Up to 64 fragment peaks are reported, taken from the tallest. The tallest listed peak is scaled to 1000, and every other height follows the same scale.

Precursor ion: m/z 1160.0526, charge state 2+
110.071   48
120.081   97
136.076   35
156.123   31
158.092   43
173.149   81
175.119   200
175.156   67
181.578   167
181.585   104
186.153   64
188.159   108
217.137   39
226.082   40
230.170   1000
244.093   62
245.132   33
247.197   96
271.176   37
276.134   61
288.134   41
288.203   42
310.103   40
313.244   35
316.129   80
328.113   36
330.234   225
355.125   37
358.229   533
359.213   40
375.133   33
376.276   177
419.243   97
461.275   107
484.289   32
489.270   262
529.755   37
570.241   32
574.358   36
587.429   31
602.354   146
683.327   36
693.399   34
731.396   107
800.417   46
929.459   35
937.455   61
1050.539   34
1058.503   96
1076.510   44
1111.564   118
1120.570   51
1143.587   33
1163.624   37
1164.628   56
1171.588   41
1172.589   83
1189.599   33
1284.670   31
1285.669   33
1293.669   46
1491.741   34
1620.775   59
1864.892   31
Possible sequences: {"(+229.16)-QMLES(+79.97)EELIFQNEMLR": "99%"}
Chemical formula: C94[13C]4H161N23[15N]O34PS2 | Calculated monoisotopic mass: 2318.0891 Da | Share of listed intensity explained: 63% | Bonds covered: 10 of 15 | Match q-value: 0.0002
Peak assignments:
110.071   48 (n/a)
120.081   97 (imm(F))
136.076   35 (n/a)
156.123   31 (n/a)
158.092   43 (y1-NH3)
173.149   81 (n/a)
175.119   200 (y1)
175.156   67 (n/a)
181.578   167 (n/a)
181.585   104 (n/a)
186.153   64 (n/a)
188.159   108 (n/a)
217.137   39 (int(ML-CO))
226.082   40 (int(NE-H2O))
230.170   1000 (tag ion)
244.093   62 (int(NE))
245.132   33 (int(ML))
247.197   96 (n/a)
271.176   37 (y2-NH3)
276.134   61 (int(FQ))
288.134   41 (n/a)
288.203   42 (y2)
310.103   40 (n/a)
313.244   35 (n/a)
316.129   80 (n/a)
328.113   36 (n/a)
330.234   225 (a1)
355.125   37 (n/a)
358.229   533 (b1)
359.213   40 (n/a)
375.133   33 (int(NEM))
376.276   177 (n/a)
419.243   97 (y3)
461.275   107 (a2)
484.289   32 (n/a)
489.270   262 (b2)
529.755   37 (n/a)
570.241   32 (n/a)
574.358   36 (a3)
587.429   31 (n/a)
602.354   146 (b3)
683.327   36 (n/a)
693.399   34 (n/a)
731.396   107 (b4)
800.417   46 (b5-H3PO4)
929.459   35 (b6-H3PO4)
937.455   61 (y7)
1050.539   34 (y8)
1058.503   96 (b7-H3PO4)
1076.510   44 (n/a)
1111.564   118 (n/a)
1120.570   51 (n/a)
1143.587   33 (n/a)
1163.624   37 (y9)
1164.628   56 (n/a)
1171.588   41 (b8-H3PO4)
1172.589   83 (n/a)
1189.599   33 (n/a)
1284.670   31 (b9-H3PO4)
1285.669   33 (b9-H3PO4 iso1)
1293.669   46 (n/a)
1491.741   34 (n/a)
1620.775   59 (n/a)
1864.892   31 (n/a)

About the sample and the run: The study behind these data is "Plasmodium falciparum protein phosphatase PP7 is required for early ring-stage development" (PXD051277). This one is from Plasmodium falciparum 3D7. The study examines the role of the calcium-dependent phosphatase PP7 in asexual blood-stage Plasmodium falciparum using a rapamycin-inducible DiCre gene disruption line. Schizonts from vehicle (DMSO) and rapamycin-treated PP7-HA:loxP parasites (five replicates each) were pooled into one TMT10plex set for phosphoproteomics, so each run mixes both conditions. Recorded for this sample: strain: 3D7 DiCre PP7-HA:loxP; material: schizonts (saponin-lysed parasite pellet); medium: RPMI 1640 with Albumax II in human erythrocytes; extract: SMOAC phosphopeptide enrichment, basic reversed-phase fractionation; tmt channels: vehicle (DMSO) vs rapamycin-induced PP7 disruption, 5 each; fraction: fraction 4. Digestion was done with trypsin. Run on Orbitrap Eclipse, fragmented with HCD.